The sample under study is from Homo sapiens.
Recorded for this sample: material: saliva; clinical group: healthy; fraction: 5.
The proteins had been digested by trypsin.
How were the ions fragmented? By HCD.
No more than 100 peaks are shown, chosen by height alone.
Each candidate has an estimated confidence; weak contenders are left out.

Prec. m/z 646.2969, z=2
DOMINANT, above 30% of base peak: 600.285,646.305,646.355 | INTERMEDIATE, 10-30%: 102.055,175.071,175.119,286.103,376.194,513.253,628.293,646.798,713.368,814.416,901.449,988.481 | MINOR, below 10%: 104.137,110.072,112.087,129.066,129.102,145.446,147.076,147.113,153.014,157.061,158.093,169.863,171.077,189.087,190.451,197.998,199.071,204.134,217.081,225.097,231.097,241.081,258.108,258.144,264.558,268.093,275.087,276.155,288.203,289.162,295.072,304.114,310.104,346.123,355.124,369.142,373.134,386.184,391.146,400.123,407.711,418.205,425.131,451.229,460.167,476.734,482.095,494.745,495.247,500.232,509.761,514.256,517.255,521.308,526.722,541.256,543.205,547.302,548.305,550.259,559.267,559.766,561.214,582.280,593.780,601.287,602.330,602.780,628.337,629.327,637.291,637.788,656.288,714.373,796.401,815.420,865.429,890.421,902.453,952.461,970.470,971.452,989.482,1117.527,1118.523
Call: SSQ(deam)SSTLSHSNR (99%)
PTMs: deamidation on Q3
Formula: C49H82N18O23
Theoretical neutral mass: 1290.5800 Da
Organism: Homo sapiens
Residues whose order the peaks leave open: none
Identified fragments: 175.119 -> y_1 | 289.162 -> y_2 | 376.194 -> y_3 | 513.253 -> y_4 | 600.285 -> y_5 | 713.368 -> y_6 | 814.416 -> y_7 | 407.711 -> y_7 2+ | 901.449 -> y_8 | 451.229 -> y_8 2+ | 988.481 -> y_9 | 494.745 -> y_9 2+ | 1117.527 -> y_10 | 559.267 -> y_10 2+ | 602.780 -> y_11 2+ | 175.071 -> b_2 | 304.114 -> b_3 | 391.146 -> b_4 | 158.093 -> y_1-NH3 | 582.280 -> y_5-H2O | 796.401 -> y_7-H2O | 970.470 -> y_9-H2O | 971.452 -> y_9-NH3 | 550.259 -> y_10-H2O 2+ | 593.780 -> y_11-H2O 2+ | 157.061 -> b_2-H2O | 286.103 -> b_3-H2O | 373.134 -> b_4-H2O | 460.167 -> b_5-H2O | 561.214 -> b_6-H2O | 147.076 -> a_2 | 637.291 -> precursor-H2O 2+ | 171.077 -> int. ST-H2O | 189.087 -> int. ST | 199.071 -> int. SQ(deam)-H2O | 217.081 -> int. SQ(deam) | 225.097 -> int. SH | 110.072 -> immonium H | 112.087 -> immonium R-NH3 | 495.247 -> y_9 2+ isotope | 514.256 -> y_4 isotope | 559.766 -> y_10 2+ isotope | 601.287 -> y_5 isotope | 637.788 -> precursor-H2O 2+ isotope | 714.373 -> y_6 isotope | 815.420 -> y_7 isotope | 902.453 -> y_8 isotope | 989.482 -> y_9 isotope | 1118.523 -> y_10 isotope